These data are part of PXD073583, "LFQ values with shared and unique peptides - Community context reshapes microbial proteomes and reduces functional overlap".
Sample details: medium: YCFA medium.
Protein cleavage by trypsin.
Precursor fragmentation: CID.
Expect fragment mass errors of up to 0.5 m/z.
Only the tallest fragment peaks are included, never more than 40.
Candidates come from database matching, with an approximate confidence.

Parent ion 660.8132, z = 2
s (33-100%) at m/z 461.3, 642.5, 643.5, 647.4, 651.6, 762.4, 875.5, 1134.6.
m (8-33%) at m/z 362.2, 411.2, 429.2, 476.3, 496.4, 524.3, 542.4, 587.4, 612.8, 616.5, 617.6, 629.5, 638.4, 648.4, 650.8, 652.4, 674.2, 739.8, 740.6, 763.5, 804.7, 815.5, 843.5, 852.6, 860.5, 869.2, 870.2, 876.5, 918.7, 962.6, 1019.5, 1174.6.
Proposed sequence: WN(deam)GSIDWSQVK (secure, 99%)
Modifications: deamidation on N2 | Molecular formula: C60H85N15O19 | Calculated monoisotopic mass: 1319.6146 Da | Precursor mass error: -2.1 ppm | Matched intensity: 57% | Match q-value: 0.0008 | Protein match: Ig-like domain (Group 2) (SAMN02745229_02748, A0A1M5ZVN4) | Residues: 1001-1011 | Protein's organism: Butyrivibrio fibrisolvens
Peak annotations:
- b4-NH3, 429.2
- y4, 461.3
- b5-NH3, 542.4
- y5, 647.4
- y5+i, 648.4
- parent-H2O(2+), 651.6
- b6, 674.2
- y6, 762.4
- y6+i, 763.5
- b7, 860.5
- y7, 875.5
- y7+i, 876.5
- y8, 962.6
- y9, 1019.5
- y10, 1134.6
- b10, 1174.6